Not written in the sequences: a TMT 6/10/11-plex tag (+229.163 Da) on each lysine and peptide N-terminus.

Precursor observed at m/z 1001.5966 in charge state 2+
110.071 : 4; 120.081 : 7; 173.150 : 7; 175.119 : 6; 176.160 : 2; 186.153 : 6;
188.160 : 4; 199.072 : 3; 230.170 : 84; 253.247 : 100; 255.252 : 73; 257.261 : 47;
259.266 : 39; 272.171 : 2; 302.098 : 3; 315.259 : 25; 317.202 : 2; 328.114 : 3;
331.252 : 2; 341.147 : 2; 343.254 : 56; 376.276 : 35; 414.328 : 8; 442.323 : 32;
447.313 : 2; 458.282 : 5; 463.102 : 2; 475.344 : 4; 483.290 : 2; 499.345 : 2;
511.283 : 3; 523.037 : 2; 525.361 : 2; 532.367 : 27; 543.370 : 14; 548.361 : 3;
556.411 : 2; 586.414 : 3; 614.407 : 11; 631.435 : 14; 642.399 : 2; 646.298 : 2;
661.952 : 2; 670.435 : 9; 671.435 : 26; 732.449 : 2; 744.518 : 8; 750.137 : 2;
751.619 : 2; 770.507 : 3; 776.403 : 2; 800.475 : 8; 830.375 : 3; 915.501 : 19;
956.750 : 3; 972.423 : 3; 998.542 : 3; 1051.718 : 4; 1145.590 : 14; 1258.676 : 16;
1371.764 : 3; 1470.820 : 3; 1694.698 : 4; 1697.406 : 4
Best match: LVTAGEDTELLVGVK, 99%
Formula: C84[13C]8H158N18[15N]2O28 | Calculated mass: 2001.1764 Da | Share of listed intensity explained: 53% | Bonds covered: 13 of 14 | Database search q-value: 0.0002 | Organism: Pisum sativum
Peaks accounted for: 230.17 tag ion | 343.25 b1 | 376.28 y1 | 442.32 b2 | 532.37 y3 | 671.44 b5 | 315.26 a1 | 915.50 b7 | 1258.68 b10 | 631.44 y4 | 543.37 b3 | 1145.59 b9 | 614.41 b4 | 800.48 b6 | 744.52 y5 | 414.33 a2 | 475.34 y2 | 1371.76 b11 | 1470.82 b12 | 302.10 int. GED | 586.41 a4 | 998.54 b8-H2O | 525.36 b3-H2O

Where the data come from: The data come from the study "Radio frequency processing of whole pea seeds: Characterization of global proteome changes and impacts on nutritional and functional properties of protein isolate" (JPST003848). The sample originates from Lathyrus oleraceus subsp. oleraceus. The protein sample was treated with trypsin for digestion. MS used: Q Exactive.